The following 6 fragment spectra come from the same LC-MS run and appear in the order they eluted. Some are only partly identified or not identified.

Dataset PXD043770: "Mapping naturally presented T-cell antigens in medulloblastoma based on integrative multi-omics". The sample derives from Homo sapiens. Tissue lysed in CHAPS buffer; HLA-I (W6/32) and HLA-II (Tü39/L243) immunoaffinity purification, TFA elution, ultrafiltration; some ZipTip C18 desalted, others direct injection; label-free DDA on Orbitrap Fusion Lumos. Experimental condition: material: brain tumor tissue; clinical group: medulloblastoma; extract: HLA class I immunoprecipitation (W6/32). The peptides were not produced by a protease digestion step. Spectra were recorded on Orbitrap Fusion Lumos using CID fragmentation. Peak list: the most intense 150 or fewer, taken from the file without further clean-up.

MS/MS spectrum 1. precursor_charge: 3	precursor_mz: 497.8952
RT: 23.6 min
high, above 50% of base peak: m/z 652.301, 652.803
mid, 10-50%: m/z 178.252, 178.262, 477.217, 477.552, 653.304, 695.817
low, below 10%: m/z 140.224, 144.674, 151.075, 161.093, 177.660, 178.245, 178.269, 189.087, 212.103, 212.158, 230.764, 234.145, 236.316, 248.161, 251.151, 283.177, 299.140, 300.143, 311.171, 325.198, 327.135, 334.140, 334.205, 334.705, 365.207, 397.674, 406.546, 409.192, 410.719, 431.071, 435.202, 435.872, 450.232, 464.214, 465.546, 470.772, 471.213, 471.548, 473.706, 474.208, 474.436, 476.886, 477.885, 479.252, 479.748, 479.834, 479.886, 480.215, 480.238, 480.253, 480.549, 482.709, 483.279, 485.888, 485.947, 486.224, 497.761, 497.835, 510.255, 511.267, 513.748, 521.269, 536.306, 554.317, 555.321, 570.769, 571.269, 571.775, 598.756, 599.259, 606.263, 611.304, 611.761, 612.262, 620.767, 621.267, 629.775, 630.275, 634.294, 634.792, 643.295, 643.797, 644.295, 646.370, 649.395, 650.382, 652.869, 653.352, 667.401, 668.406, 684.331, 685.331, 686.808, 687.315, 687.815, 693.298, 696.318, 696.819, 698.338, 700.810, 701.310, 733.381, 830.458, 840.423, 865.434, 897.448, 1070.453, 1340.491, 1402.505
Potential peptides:
* TSYNRGDSTFESK (secure, 98%)
Fragment annotation: y11++ = 652.30 | y11++ M+1 = 652.80 | y11++ M+2 = 653.30 | y12++ = 695.82 | y12++ M+1 = 696.32 | y11-H2O++ = 643.30 | y10++ = 570.77 | b2 = 189.09 | y2 = 234.15 | y10++ M+1 = 571.27 | y11-H2O++ M+1 = 643.80 | y12++ M+2 = 696.82 | a2 = 161.09 | b11-H2O++ = 620.77 | y6 = 698.34 | b11++ = 629.78 | y12-H2O++ = 686.81 | y4 = 510.26 | b7++ = 397.67 | y12-H2O++ M+1 = 687.32 | b3-H2O = 334.14 | y11+++ = 435.20 | y9++ = 513.75 | y12-H2O++ M+2 = 687.82 | y10++ M+2 = 571.78 | b11-H2O++ M+1 = 621.27 | y5 = 611.30 | y12+++ = 464.21 | y11-H2O++ M+2 = 644.30 | b11++ M+1 = 630.28 | b9-H2O++ = 482.71

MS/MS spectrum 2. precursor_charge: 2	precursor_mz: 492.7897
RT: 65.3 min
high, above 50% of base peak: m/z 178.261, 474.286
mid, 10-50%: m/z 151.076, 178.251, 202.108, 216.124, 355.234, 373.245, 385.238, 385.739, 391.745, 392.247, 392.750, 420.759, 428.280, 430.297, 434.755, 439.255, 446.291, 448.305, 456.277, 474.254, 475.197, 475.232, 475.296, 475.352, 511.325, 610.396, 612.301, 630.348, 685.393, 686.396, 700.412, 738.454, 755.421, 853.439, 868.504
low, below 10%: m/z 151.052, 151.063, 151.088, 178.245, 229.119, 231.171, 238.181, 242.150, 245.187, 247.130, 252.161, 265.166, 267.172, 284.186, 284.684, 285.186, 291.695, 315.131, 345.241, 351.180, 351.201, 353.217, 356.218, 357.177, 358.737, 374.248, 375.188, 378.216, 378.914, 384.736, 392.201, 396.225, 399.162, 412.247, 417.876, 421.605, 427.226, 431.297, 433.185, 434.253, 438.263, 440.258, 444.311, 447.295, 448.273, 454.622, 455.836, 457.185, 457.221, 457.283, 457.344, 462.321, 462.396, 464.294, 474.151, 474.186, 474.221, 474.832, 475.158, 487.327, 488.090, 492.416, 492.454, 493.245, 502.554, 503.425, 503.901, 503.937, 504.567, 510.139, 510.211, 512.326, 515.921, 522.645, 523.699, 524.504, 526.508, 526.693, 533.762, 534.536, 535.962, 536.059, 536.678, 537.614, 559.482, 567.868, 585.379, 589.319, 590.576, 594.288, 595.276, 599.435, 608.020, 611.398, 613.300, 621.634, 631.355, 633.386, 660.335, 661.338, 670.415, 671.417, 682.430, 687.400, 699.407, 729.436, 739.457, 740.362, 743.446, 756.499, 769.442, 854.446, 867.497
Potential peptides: unknown
Seems to contain ions of: AENPSIQLL (2+, m/z 492.77): y2 = 245.19 | b3 = 315.13 | y3 = 373.25 | b6 = 612.30 | y6 = 670.42 | b7 = 740.36 | b8 = 853.44

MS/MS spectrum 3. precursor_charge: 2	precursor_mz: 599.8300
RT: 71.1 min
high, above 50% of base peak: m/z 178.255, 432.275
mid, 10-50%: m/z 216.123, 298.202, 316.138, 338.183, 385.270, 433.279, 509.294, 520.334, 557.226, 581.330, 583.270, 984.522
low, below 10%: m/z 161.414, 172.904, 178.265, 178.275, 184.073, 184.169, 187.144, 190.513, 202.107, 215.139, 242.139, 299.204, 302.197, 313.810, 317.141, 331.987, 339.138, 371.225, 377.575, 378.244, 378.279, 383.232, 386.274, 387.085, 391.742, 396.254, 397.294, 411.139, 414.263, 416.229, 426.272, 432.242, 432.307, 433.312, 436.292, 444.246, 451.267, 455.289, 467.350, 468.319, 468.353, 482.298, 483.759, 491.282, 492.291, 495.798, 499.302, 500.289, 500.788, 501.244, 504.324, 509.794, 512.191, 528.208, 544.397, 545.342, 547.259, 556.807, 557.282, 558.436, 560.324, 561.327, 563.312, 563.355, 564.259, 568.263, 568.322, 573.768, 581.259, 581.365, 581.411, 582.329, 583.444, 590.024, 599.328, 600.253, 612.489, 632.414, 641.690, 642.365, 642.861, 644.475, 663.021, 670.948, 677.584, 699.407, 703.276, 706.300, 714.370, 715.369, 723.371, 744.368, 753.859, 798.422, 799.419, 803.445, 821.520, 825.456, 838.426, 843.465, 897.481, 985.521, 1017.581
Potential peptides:
* TLSVSM(+15.99)LLRY (favoured, 75%)
* other (outside chance, 25%)
Fragment annotation: b9++ = 509.29 | y8 = 984.52 | y2 = 338.18 | y6 = 798.42 | b9++ M+1 = 509.79 | b9 = 1017.58 | b9-H2O++ = 500.29 | y8 M+1 = 985.52 | b8-H2O = 843.47 | y3 = 451.27 | y6 M+1 = 799.42 | y8-H2O++ = 483.76 | b2 = 215.14 | b4-H2O = 383.23 | b9-H2O++ M+1 = 500.79 | a2 = 187.14

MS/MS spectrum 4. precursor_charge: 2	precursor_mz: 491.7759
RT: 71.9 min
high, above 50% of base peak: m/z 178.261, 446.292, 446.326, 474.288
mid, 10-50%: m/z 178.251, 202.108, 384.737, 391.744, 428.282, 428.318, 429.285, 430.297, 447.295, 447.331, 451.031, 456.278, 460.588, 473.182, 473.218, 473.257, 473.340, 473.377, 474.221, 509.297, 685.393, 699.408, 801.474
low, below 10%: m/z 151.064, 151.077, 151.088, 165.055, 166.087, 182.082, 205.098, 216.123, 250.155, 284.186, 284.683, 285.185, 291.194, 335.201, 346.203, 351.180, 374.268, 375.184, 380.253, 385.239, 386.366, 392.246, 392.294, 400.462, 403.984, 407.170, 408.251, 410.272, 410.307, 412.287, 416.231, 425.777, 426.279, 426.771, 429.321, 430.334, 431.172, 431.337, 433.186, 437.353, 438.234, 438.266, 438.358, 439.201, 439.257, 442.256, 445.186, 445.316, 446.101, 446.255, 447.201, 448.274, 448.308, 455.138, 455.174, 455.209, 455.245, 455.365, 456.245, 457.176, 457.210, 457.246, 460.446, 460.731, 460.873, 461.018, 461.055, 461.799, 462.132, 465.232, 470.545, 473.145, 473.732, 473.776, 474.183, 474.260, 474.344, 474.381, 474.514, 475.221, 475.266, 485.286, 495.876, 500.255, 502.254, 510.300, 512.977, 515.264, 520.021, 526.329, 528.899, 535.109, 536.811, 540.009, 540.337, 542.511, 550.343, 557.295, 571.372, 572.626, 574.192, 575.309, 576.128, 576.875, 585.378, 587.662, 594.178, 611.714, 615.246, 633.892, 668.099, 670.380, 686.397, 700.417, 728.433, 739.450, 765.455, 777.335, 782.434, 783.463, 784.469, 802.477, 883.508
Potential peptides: unidentified

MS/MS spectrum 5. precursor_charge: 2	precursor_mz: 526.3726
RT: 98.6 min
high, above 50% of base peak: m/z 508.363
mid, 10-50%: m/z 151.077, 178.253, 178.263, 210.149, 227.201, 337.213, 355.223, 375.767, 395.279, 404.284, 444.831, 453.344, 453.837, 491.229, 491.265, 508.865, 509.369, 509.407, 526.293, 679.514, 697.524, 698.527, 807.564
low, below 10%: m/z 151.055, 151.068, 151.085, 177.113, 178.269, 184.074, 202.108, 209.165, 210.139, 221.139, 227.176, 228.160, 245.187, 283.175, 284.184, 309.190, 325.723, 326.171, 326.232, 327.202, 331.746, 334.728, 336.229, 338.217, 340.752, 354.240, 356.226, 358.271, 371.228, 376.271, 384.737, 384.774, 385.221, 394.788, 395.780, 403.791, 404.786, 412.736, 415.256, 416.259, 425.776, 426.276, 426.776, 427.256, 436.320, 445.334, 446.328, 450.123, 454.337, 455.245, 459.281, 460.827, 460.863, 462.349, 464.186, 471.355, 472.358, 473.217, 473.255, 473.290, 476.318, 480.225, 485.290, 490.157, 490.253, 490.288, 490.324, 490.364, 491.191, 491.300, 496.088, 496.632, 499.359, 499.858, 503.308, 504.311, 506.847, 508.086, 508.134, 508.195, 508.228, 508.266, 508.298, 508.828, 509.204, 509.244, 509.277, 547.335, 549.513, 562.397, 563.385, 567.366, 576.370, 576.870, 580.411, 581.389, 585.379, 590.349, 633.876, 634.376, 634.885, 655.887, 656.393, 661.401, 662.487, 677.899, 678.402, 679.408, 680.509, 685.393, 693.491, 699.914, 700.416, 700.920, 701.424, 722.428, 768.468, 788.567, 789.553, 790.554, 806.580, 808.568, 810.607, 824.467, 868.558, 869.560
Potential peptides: none found

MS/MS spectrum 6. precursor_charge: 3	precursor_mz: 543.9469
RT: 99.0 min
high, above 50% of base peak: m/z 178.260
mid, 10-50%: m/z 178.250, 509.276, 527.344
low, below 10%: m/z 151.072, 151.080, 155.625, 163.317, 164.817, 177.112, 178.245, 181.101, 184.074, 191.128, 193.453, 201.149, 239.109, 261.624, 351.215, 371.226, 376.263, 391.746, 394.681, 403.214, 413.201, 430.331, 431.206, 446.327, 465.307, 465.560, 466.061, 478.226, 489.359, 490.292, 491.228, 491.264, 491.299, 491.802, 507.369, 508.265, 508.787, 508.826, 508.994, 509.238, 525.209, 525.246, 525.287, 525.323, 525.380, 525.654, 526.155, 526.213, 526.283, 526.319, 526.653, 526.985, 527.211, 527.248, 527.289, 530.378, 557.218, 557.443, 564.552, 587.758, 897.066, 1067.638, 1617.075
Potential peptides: not identified